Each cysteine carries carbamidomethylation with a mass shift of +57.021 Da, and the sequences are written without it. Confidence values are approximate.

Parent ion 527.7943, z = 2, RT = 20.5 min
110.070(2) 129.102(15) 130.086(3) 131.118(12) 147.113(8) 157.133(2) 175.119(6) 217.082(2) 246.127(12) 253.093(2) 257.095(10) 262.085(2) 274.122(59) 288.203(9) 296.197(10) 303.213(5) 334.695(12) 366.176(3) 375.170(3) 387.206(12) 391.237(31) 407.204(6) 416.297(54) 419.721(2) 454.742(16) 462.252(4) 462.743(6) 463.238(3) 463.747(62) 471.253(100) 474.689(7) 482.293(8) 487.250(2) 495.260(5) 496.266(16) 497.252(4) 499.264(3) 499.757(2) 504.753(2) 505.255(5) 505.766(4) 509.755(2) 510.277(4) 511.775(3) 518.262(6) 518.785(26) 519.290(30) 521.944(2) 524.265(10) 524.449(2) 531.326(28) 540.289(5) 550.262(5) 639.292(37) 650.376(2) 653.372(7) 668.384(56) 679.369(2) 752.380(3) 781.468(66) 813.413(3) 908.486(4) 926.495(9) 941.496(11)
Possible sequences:
1) ICLHDIRK - 99%
Elemental formula: C45H79N15O12S | Intensity explained: 73% | Measured neutral mass: 1053.574 Da
Peak assignments: 110.070 (H immonium); 129.102 (y1-H2O); 130.086 (y1-NH3); 147.113 (y1); 246.127 (a2); 253.093 (HD internal); 274.122 (b2); 303.213 (y2); 334.695 (y5++); 366.176 (LHD internal); 387.206 (b3); 391.237 (y6++); 416.297 (y3); 454.742 (b7++); 462.252 (y7-H2O++); 462.743 (y7-NH3++); 471.253 (y7++); 496.266 (a4); 518.785 (precursor-H2O++); 519.290 (precursor-H2O++ M+1); 524.265 (b4); 531.326 (y4); 639.292 (b5); 650.376 (y5-H2O); 668.384 (y5); 752.380 (b6); 781.468 (y6); 941.496 (y7)

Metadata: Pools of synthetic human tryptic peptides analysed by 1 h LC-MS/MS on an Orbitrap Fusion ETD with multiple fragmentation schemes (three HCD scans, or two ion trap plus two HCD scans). Conditions of this sample: run type: standard. Which fragmentation method? HCD. These are synthetic peptides, not a digest.